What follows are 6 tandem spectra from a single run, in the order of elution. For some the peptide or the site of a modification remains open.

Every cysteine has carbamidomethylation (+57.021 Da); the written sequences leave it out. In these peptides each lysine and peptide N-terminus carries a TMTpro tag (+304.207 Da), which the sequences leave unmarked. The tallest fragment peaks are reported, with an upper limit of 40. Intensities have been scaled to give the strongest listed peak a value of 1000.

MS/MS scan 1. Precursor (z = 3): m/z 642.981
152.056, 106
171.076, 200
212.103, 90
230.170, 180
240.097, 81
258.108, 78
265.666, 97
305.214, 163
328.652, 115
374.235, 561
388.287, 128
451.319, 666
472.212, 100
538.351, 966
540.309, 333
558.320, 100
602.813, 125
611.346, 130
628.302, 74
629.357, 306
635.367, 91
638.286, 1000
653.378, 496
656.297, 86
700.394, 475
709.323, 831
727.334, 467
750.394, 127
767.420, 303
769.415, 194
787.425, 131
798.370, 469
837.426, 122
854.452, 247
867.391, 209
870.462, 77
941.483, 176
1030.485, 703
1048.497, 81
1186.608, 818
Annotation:
ion	m/z
intact tag	305.214
y1	451.319
b1	472.212
y2	538.351
b3-H3PO4	558.320
a3	628.302
b4-H3PO4	629.357
y3-H2O	635.367
b3-H2O	638.286
y3	653.378
b3	656.297
b5-H3PO4	700.394
b4-H2O	709.323
b4	727.334
y4-NH3	750.394
y4	767.420
b6-H3PO4	787.425
b5	798.370
y5-NH3	837.426
y5	854.452
b6-H2O	867.391
y6	941.483
Match: S[Phospho]PSAASTSSNDSK [99%]
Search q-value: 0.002
Organism: Mus musculus
Observed mass: 1925.921 Da
Residues the ladder does not order: P2-S3, S6-T7

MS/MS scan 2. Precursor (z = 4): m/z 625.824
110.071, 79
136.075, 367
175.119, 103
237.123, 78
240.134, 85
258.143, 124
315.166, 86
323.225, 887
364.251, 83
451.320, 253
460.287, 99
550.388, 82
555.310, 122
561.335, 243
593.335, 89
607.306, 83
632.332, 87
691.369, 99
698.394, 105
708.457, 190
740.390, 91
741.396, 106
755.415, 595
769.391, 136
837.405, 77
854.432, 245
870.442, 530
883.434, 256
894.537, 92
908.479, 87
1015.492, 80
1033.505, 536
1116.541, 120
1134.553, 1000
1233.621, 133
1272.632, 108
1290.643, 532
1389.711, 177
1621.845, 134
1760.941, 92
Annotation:
ion	m/z
y1	175.119
y13-H2O	1272.632
y13	1290.643
Match: GWAGEFSLGVAAQSEAAFSPGR with an M+1 precursor [20%]; else LERDDDLETCGSPGSLK [10%]; else another sequence or form [70%]
Different peptides fit this precursor.
Observed mass: 2499.267 Da (M+1 peak)

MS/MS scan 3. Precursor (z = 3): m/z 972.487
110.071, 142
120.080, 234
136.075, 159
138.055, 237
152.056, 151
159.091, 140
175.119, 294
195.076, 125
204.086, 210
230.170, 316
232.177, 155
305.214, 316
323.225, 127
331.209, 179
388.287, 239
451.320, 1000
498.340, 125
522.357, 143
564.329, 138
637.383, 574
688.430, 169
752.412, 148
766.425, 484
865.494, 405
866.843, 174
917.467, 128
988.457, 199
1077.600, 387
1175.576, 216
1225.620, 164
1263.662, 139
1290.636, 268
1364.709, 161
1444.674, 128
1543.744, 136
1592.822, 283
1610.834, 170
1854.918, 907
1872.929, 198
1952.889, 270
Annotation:
ion	m/z
y1	175.119
intact tag	305.214
y3	331.209
b3	564.329
b5	752.412
b6	865.494
y9	917.467
y12	1225.620
b10-H3PO4	1263.662
b13-H3PO4	1592.822
Match: STATSLS[Phospho]DLTIESPPNELATGDGVR [40%]; else STATSLSDLTIES[Phospho]PPNELATGDGVR [30%]; else STATSLSDLT[Phospho]IESPPNELATGDGVR [5%]; else another sequence or form [25%]
The doubt is over which residue is modified.
Observed mass: 2914.439 Da

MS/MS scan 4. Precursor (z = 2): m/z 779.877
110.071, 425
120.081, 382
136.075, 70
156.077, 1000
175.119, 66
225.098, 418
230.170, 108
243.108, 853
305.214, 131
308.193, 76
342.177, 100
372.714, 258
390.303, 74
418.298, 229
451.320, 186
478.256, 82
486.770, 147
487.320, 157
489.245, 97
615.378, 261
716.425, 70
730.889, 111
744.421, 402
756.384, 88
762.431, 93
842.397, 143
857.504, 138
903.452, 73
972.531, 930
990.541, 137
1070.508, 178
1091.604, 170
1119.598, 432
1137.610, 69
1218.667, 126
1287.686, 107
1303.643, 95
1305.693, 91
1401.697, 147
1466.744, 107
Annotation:
ion	m/z
imm(H)	110.071
imm(F)	120.081
y1	156.077
y2-H2O	225.098
y2	243.108
intact tag	305.214
y3	342.177
a1	390.303
b1	418.298
b2-H3PO4	487.320
y4	489.245
b3-H3PO4	615.378
prec-H3PO4(2+)	730.889
b4-H3PO4	744.421
b4	842.397
b5-H3PO4	857.504
b6-H3PO4	972.531
b6	1070.508
b7-H3PO4	1119.598
b8-H3PO4	1218.667
b9-H3PO4	1305.693
Match: LS[Phospho]QELDFVSH [99%]
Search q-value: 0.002
Organism: Mus musculus
Observed mass: 1557.739 Da
Residues the ladder does not order: S2-E4, L5-D6

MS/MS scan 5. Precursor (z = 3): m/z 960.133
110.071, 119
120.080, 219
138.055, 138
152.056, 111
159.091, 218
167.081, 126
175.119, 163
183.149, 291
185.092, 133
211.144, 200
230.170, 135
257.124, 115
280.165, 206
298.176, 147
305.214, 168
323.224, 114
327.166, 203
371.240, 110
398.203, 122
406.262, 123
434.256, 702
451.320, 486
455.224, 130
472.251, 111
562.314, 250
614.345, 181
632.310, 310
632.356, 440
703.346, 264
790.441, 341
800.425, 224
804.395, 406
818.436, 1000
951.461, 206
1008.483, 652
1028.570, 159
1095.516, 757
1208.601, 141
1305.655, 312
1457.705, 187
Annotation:
ion	m/z
imm(F)	120.080
imm(W)	159.091
y1	175.119
internal PI-CO	183.149
internal PI	211.144
internal AGAG	257.124
internal PIS-H2O	280.165
internal PIS	298.176
intact tag	305.214
a1	406.262
b1	434.256
b3-H2O	614.345
y8	632.310
b3	632.356
y9	703.346
a4	790.441
b4-H2O	800.425
y10	804.395
b4	818.436
y11	951.461
y12	1008.483
b6	1028.570
y13	1095.516
y14	1208.601
y15	1305.655
Match: EPTWPISSTTS[Phospho]PLSGFTAGGSAGAGR with an M+2 precursor [45%]; else EPTWPIS[Phospho]STTSPLSGFTAGGSAGAGR with an M+2 precursor [20%]; else EPTWPISS[Phospho]TTSPLSGFTAGGSAGAGR with an M+2 precursor [20%]; else EPTWPISST[Phospho]TSPLSGFTAGGSAGAGR with an M+2 precursor [5%]
The doubt is over which residue is modified.
Organism: Mus musculus
Observed mass: 2877.377 Da (M+2 peak)

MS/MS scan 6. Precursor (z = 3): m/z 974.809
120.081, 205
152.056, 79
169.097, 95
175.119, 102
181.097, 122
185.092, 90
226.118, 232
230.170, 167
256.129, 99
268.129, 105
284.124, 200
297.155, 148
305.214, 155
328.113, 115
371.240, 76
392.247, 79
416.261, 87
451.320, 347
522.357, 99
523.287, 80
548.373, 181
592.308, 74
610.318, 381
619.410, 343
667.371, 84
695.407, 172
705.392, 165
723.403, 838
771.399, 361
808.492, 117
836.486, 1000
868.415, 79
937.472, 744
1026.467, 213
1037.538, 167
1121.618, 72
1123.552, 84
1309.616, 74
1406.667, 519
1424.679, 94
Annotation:
ion	m/z
internal AP	169.097
y1	175.119
internal SP	185.092
internal PQ	226.118
internal PGE	284.124
internal PQA	297.155
intact tag	305.214
b1	392.247
y4	416.261
b2	523.287
b3-H2O	592.308
b3	610.318
a4	695.407
b4-H2O	705.392
b4	723.403
y7	771.399
a5	808.492
b5	836.486
y9-H3PO4	937.472
b8	1121.618
y10-H3PO4	1123.552
y12-H3PO4	1309.616
y13-H3PO4	1406.667
Match: SMSLIPTSPQAPGEWPS[Phospho]PEELGAR with an M+1 precursor [99%]
Organism: Mus musculus
Observed mass: 2921.405 Da (M+1 peak)
Residues the ladder does not order: P6-S8, P9-S17, P18-E20, L21-A23

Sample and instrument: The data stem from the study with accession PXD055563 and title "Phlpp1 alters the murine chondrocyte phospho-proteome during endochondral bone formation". The sample was prepared from Mus musculus. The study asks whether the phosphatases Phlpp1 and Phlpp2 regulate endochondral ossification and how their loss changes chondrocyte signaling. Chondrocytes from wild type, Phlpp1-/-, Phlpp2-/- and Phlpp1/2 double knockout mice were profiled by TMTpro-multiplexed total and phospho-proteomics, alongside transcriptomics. The sample: material: chondrocytes; extract: phosphopeptide enriched (Fe-NTA); fraction: 02. The digest was prepared with trypsin. Mass spectrometer used: Orbitrap Fusion Lumos.